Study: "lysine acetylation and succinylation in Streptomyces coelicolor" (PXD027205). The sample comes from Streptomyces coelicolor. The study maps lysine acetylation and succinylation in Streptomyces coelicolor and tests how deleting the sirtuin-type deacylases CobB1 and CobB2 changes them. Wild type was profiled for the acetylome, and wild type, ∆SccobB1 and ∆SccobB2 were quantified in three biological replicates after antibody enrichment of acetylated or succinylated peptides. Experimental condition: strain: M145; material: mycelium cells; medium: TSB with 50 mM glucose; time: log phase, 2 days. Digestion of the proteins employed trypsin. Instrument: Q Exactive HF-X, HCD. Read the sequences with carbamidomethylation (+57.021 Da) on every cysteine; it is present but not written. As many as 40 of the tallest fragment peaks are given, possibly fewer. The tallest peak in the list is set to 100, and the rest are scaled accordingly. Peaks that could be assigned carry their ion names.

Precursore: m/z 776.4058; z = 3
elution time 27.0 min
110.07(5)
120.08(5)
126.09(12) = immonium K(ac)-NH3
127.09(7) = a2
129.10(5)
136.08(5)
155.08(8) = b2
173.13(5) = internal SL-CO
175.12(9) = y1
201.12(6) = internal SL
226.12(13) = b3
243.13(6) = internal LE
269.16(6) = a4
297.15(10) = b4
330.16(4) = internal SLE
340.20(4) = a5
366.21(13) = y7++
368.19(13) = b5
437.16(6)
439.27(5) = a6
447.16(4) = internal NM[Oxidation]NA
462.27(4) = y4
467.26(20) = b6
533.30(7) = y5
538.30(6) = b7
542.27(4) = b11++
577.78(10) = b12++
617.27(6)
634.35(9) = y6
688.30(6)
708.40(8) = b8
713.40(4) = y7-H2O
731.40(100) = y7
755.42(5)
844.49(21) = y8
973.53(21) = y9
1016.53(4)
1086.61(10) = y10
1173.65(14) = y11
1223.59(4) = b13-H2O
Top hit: GPAAAVAK[Acetyl]NM[Oxidation]NASLELPTATSVR (prob. 99%)
Molecular formula: C98H167N29O34S
Theoretical neutral mass: 2326.1951 Da
Mass error: +0.2 ppm
Intensity explained: 89%
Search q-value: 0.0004
Protein match: Multifunctional 2-oxoglutarate metabolism enzyme (SCO5281, Q9FBR4)
Protein positions: 160-182
Observed mass: 2326.196 Da
Order not fixed by the main ion series: G1-P2, N9-N11, T20-V22